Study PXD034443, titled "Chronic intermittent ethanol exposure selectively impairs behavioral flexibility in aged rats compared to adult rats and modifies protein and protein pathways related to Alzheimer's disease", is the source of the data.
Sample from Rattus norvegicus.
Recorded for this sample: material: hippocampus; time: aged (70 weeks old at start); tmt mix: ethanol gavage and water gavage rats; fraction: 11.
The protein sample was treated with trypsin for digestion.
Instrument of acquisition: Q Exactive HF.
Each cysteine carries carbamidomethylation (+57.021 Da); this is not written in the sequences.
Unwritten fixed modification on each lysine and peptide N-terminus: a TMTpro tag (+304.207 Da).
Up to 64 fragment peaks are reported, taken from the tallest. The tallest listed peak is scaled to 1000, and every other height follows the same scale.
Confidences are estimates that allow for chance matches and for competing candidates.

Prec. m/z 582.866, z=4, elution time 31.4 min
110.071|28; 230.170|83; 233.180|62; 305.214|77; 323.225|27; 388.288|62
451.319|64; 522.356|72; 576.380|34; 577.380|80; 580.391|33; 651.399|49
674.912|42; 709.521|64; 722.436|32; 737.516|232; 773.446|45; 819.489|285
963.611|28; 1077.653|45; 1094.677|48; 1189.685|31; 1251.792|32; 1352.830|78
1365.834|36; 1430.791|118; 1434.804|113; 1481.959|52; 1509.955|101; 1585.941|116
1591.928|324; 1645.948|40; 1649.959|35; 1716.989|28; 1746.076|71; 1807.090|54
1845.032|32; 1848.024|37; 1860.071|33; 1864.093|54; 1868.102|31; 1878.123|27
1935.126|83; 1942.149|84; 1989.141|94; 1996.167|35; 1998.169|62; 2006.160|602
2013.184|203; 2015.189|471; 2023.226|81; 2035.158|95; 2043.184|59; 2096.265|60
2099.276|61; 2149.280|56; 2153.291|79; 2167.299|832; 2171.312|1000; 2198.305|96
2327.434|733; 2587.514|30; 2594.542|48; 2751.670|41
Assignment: KPENKPAEAK (prob. 0.99)
Calculated monoisotopic mass: 2327.4319 Da | Intensity explained: 21% | Protein match: Gamma-aminobutyric acid receptor subunit alpha-2 (Gabra2, P23576) | Organism: Rattus norvegicus
Peaks accounted for:
305.214	cleaved tag
451.319	y1
522.356	y2
651.399	y3
674.912	y7-NH3^2+
709.521	a1
722.436	y4
737.516	b1
819.489	y5
963.611	b3
1077.653	b4
1251.792	y6
1365.834	y7
1481.959	a5
1509.955	b5
1591.928	y9
1807.090	b8
1878.123	b9